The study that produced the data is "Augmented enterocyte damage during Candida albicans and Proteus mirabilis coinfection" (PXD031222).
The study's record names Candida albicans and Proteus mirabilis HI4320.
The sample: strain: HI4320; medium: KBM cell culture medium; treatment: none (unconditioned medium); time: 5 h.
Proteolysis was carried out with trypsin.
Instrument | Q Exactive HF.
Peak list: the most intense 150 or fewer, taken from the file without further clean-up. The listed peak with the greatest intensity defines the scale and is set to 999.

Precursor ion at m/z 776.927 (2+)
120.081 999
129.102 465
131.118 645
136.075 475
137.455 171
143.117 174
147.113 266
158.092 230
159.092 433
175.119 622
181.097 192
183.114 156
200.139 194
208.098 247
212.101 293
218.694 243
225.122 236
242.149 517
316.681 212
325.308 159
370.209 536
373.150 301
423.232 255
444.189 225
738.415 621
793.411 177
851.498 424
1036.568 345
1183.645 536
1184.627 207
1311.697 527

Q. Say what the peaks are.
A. 175.119 [y1+], 423.232 [y3+], 738.415 [y6+], 851.498 [y7+], 1036.568 [y9+], 1183.645 [y10+], 1311.697 [y11+], 242.149 [b2+], 370.209 [b3+], 158.092 [y1-NH3+], 225.122 [b2-NH3+], 120.081 [F immonium]

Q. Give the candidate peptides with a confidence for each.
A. LQQFNAITLTTFR
Probability: 0.99
Alternatives: none in contention